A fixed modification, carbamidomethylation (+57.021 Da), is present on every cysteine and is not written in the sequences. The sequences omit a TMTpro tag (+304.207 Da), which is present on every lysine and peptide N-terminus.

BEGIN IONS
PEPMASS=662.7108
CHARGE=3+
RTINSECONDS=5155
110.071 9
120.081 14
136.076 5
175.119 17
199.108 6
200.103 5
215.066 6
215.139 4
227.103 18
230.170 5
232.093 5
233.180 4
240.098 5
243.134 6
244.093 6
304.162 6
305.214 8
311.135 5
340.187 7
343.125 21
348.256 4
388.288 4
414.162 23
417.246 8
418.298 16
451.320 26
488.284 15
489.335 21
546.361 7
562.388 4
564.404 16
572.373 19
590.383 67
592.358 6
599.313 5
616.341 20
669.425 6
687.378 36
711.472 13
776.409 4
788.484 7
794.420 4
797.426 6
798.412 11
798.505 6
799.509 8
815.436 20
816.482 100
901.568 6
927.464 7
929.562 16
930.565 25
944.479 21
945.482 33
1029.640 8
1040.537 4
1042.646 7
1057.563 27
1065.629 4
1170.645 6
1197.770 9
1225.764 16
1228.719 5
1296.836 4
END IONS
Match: LATPELLEQAQALER
How sure: almost certain
Runners-up: none
PTMs: only the fixed ones | Molecular formula: C81[13C]7H149N21[15N]2O28 | Calculated mass: 1985.1118 Da | Mass error: -0.6 ppm | Intensity explained: 63% | Bonds covered: 13 of 14 | Taxon: Rattus norvegicus | Stretches of unproven order: P4-E5
Annotated peaks: 175.119 y1, 199.108 internal TP, 200.103 internal QA, 215.139 internal EL-28, 227.103 internal PE, 243.134 internal EL, 304.162 y2, 305.214 whole tag, 340.187 internal PEL, 417.246 y3, 418.298 b1, 488.284 y4, 489.335 b2, 562.388 a3, 572.373 b3-18, 590.383 b3, 599.313 y5-17, 616.341 y5, 669.425 b4-18, 687.378 y6, 776.409 y14-17^2+, 788.484 a5, 797.426 y7-18, 798.412 y7-17, 815.436 y7, 816.482 b5, 901.568 a6, 929.562 b6, 944.479 y8, 1040.537 y9-17, 1042.646 b7, 1057.563 y9, 1170.645 y10

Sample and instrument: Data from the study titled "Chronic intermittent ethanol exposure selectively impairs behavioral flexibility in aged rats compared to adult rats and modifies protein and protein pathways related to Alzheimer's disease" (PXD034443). The origin of the sample is Rattus norvegicus. Sample details: material: hippocampus; time: aged (70 weeks old at start); tmt mix: ethanol gavage and water gavage rats; fraction: 23. The sample was digested using trypsin. Measured on Q Exactive HF.